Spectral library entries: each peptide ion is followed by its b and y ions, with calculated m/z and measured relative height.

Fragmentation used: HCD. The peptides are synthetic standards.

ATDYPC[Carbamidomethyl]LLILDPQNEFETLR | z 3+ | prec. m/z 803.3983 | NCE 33
<peaks>
(173.092;6.9) (b2)
(175.119;23.5) (y1)
(288.119;13.8) (b3)
(288.203;5.8) (y2)
(389.251;12.9) (y3)
(451.182;2.9) (b4)
(518.293;10.8) (y4)
(567.283;55.0) (y9(2+))
(665.362;26.6) (y5)
(708.266;4.6) (b6)
(794.404;15.6) (y6)
(821.350;12.8) (b7)
(908.447;59.5) (y7)
(934.434;17.4) (b8)
(1133.559;100.0) (y9)
(1248.585;24.2) (y10)
(1361.670;11.7) (y11)
(1474.754;5.8) (y12)
(1587.838;2.5) (y13)
</peaks>

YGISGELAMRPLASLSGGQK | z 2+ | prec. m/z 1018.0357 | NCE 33
<peaks>
(147.113;86.2) (y1)
(221.092;44.2) (b2)
(332.193;48.3) (y3)
(389.214;86.9) (y4)
(421.208;26.2) (b4)
(476.246;100.0) (y5)
(589.330;23.5) (y6)
(607.272;27.7) (b6)
(676.362;29.1) (y7)
(723.874;28.5) (b14(2+))
(851.451;73.4) (y17(2+))
(957.536;59.6) (y10)
(1078.535;52.6) (b10)
(1113.637;36.1) (y11)
(1244.678;47.2) (y12)
(1315.715;80.9) (y13)
(1428.799;88.2) (y14)
(1446.741;42.9) (b14)
(1559.825;38.0) (b15)
(1614.863;37.8) (y16)
(1646.857;38.4) (b16)
(1701.895;68.9) (y17)
(1703.879;36.0) (b17)
(1760.900;47.8) (b18)
</peaks>

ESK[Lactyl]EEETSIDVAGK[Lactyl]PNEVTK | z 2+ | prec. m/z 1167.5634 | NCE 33
<peaks>
(147.113;7.2) (y1)
(248.160;13.5) (y2)
(347.229;6.6) (y3)
(417.198;20.1) (b3)
(476.271;10.2) (y4)
(546.241;10.6) (b4)
(687.367;100.0) (y6)
(944.505;17.9) (y8)
(1015.542;22.3) (y9)
(1229.637;17.0) (y11)
</peaks>

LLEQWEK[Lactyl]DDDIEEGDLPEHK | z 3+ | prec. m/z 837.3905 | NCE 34
<peaks>
(147.113;52.3) (y1)
(227.175;51.5) (b2)
(284.172;31.3) (y2)
(312.179;9.2) (y5(2+))
(356.218;14.0) (b3)
(484.277;12.5) (b4)
(510.267;100.0) (y4)
(623.351;48.6) (y5)
(738.378;9.7) (y6)
(795.400;54.1) (y7)
(920.908;8.9) (y15(2+))
(924.442;40.7) (y8)
(1053.485;62.4) (y9)
(1166.569;15.3) (y10)
(1344.595;28.5) (b10)
(1511.650;19.1) (y13)
(1711.766;13.1) (y14)
</peaks>

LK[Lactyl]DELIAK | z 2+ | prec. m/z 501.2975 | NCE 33
<peaks>
(147.113;83.1) (y1)
(218.150;26.2) (y2)
(314.207;100.0) (b2)
(331.234;15.3) (y3)
(428.245;99.8) (b7(2+))
(429.234;6.3) (b3)
(444.318;6.9) (y4)
(558.277;15.2) (b4)
(573.361;5.9) (y5)
(671.361;7.7) (b5)
(688.388;39.7) (y6)
(888.504;34.9) (y7)
</peaks>

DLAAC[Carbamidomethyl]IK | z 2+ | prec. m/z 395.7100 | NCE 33
<peaks>
(147.113;37.1) (y1)
(229.118;31.3) (b2)
(260.197;31.7) (y2)
(281.655;1.3) (y5(2+))
(300.155;3.7) (b3)
(420.228;31.9) (y3)
(491.265;40.3) (y4)
(562.302;100.0) (y5)
(675.386;3.1) (y6)
</peaks>

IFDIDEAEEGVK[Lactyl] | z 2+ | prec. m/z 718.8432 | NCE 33
<peaks>
(261.160;30.4) (b2)
(376.187;53.5) (b3)
(804.377;4.5) (b7)
(833.389;23.0) (y7)
(948.416;66.7) (y8)
(1061.500;37.3) (y9)
(1176.527;100.0) (y10)
(1323.595;30.5) (y11)
</peaks>

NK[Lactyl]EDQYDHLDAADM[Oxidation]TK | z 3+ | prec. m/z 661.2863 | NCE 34
<peaks>
(147.113;87.0) (y1)
(248.160;36.9) (y2)
(315.166;100.0) (b2)
(395.196;26.8) (y3)
(444.209;14.5) (b3)
(509.237;31.9) (y9(2+))
(510.223;21.0) (y4)
(559.236;10.8) (b4)
(566.751;9.9) (y10(2+))
(581.260;12.1) (y5)
(648.282;13.7) (y11(2+))
(652.297;20.1) (y6)
(767.324;53.2) (y7)
(769.825;18.5) (y13(2+))
(794.332;12.9) (b13(2+))
(834.346;32.0) (y14(2+))
(880.408;40.6) (y8)
(1017.467;18.7) (y9)
(1102.444;7.6) (b8)
(1132.494;10.8) (y10)
(1295.557;10.3) (y11)
</peaks>

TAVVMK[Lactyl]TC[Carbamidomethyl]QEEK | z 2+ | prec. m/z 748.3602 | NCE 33
<peaks>
(147.113;8.5) (y1)
(173.092;100.0) (b2)
(272.160;82.5) (b3)
(276.155;6.4) (y2)
(371.229;15.6) (b4)
(405.198;6.1) (y3)
(502.269;4.8) (b5)
(533.257;6.8) (y4)
</peaks>

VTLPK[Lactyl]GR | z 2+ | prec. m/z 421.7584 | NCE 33
<peaks>
(175.119;6.4) (y1)
(201.123;12.5) (b2)
(232.140;3.5) (y2)
(265.158;35.7) (y4(2+))
(321.700;3.4) (y5(2+))
(372.224;2.0) (y6(2+))
(411.260;1.5) (b4)
(432.257;7.9) (y3)
(529.309;100.0) (y4)
(642.393;31.4) (y5)
(743.441;20.8) (y6)
</peaks>

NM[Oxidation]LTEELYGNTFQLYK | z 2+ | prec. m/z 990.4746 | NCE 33
<peaks>
(147.113;24.5) (y1)
(262.086;100.0) (b2)
(310.176;14.4) (y2)
(375.170;28.8) (b3)
(423.260;13.5) (y3)
(476.217;10.1) (b4)
(551.319;13.4) (y4)
(698.387;10.4) (y5)
(799.435;10.6) (y6)
(913.478;8.5) (y7)
(970.499;35.0) (y8)
(1133.563;38.5) (y9)
(1246.647;27.4) (y10)
(1375.689;16.3) (y11)
(1504.732;13.2) (y12)
(1605.780;13.2) (y13)
</peaks>

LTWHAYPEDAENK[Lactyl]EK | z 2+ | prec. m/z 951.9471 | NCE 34
<peaks>
(147.113;10.2) (y1)
(215.139;3.2) (b2)
(276.155;5.1) (y2)
(476.271;18.1) (y3)
(538.277;24.2) (b4)
(557.254;2.4) (b9(2+))
(590.314;27.1) (y4)
(609.314;39.2) (b5)
(719.357;9.4) (y5)
(751.842;10.0) (y12(2+))
(772.378;25.4) (b6)
(790.394;25.7) (y6)
(905.421;12.1) (y7)
(1034.464;3.7) (y8)
(1113.500;9.8) (b9)
(1131.516;100.0) (y9)
(1294.580;38.5) (y10)
(1313.580;3.0) (b11)
(1365.617;34.3) (y11)
(1427.623;5.4) (b12)
(1502.676;6.6) (y12)
</peaks>